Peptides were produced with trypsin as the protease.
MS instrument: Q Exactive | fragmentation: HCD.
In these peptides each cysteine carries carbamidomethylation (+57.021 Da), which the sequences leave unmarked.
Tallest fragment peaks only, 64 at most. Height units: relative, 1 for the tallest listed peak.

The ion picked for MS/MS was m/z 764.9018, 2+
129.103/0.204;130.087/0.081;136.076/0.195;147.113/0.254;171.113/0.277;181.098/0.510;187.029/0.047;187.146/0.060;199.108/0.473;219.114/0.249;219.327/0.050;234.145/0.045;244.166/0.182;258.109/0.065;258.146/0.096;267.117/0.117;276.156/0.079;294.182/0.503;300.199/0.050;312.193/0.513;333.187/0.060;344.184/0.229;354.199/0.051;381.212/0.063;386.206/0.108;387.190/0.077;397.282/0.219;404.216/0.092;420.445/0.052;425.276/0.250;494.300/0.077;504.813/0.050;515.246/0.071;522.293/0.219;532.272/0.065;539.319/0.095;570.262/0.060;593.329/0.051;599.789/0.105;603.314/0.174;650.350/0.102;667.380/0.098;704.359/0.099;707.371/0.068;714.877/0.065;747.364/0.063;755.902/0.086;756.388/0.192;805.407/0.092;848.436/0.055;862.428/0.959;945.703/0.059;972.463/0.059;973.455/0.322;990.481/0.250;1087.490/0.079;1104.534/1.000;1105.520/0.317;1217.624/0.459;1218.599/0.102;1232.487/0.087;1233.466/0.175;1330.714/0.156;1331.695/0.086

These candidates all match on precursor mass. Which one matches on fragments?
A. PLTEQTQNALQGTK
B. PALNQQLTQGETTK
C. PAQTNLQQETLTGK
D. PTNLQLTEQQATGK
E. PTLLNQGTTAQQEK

E - PTLLNQGTTAQQEK. Matched b and y ions stand at 3 for A, 1 for B, 1 for C, 5 for D and 17 for E.

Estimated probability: 0.99
Fragment ions: 147.113 (y1) | 276.156 (y2) | 404.216 (y3) | 532.272 (y4) | 603.314 (y5) | 704.359 (y6) | 805.407 (y7) | 862.428 (y8) | 990.481 (y9) | 1104.534 (y10) | 1217.624 (y11) | 1330.714 (y12) | 199.108 (b2) | 312.193 (b3) | 425.276 (b4) | 539.319 (b5) | 667.380 (b6) | 129.103 (y1-H2O) | 130.087 (y1-NH3) | 258.146 (y2-H2O) | 386.206 (y3-H2O) | 387.190 (y3-NH3) | 515.246 (y4-NH3) | 973.455 (y9-NH3) | 181.098 (b2-H2O) | 294.182 (b3-H2O) | 522.293 (b5-NH3) | 650.350 (b6-NH3) | 707.371 (b7-NH3) | 171.113 (a2) | 397.282 (a4) | 755.902 (precursor-H2O²⁺) | 756.388 (precursor-NH3²⁺) | 258.109 (int QE)